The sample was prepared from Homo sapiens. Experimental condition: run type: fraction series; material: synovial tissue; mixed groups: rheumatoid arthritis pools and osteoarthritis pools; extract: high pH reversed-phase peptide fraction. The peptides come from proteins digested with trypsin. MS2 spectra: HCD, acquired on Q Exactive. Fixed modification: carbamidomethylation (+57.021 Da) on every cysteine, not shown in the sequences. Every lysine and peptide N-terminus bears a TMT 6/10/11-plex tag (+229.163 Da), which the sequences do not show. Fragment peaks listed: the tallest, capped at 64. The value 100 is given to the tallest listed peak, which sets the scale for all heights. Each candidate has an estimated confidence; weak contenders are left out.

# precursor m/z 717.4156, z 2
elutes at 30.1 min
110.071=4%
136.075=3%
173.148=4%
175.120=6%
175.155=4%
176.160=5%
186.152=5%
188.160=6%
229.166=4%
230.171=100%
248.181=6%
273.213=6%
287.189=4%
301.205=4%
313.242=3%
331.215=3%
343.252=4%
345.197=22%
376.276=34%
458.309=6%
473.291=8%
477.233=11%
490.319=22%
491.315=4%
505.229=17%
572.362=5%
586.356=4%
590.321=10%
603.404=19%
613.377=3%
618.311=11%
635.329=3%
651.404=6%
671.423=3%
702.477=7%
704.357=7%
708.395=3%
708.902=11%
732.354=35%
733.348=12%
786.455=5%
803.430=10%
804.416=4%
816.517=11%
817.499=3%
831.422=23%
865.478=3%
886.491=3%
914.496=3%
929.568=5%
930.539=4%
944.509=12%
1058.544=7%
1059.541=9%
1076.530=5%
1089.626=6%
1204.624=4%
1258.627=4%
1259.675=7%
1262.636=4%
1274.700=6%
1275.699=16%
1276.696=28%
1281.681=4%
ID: DCLNVLNK (confidence 99%)
Modified residues: only the fixed ones
Elemental formula: C56[13C]8H110N14[15N]2O18S
Calculated monoisotopic mass: 1432.8114 Da
Precursor mass error: +3.7 ppm
Bonds covered: 7 of 7
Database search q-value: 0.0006
Protein: Prefoldin subunit 5 (PFDN5, Q99471)
Protein positions: 48-55
Peaks accounted for:
110.071=4% (?)
136.075=3% (?)
173.148=4% (?)
175.120=6% (?)
175.155=4% (?)
176.160=5% (?)
186.152=5% (?)
188.160=6% (?)
229.166=4% (?)
230.171=100% (cleaved tag)
248.181=6% (?)
273.213=6% (?)
287.189=4% (?)
301.205=4% (?)
313.242=3% (?)
331.215=3% (?)
343.252=4% (?)
345.197=22% (b1)
376.276=34% (y1)
458.309=6% (?)
473.291=8% (y2-NH3)
477.233=11% (a2)
490.319=22% (y2)
491.315=4% (?)
505.229=17% (b2)
572.362=5% (?)
586.356=4% (?)
590.321=10% (a3)
603.404=19% (y3)
613.377=3% (?)
618.311=11% (b3)
635.329=3% (?)
651.404=6% (?)
671.423=3% (?)
702.477=7% (y4)
704.357=7% (a4)
708.395=3% (?)
708.902=11% (parent-NH3++)
732.354=35% (b4)
733.348=12% (?)
786.455=5% (?)
803.430=10% (a5)
804.416=4% (?)
816.517=11% (y5)
817.499=3% (?)
831.422=23% (b5)
865.478=3% (?)
886.491=3% (?)
914.496=3% (?)
929.568=5% (?)
930.539=4% (?)
944.509=12% (b6)
1058.544=7% (b7)
1059.541=9% (b7 isotope)
1076.530=5% (?)
1089.626=6% (y7)
1204.624=4% (?)
1258.627=4% (?)
1259.675=7% (?)
1262.636=4% (?)
1274.700=6% (?)
1275.699=16% (?)
1276.696=28% (?)
1281.681=4% (?)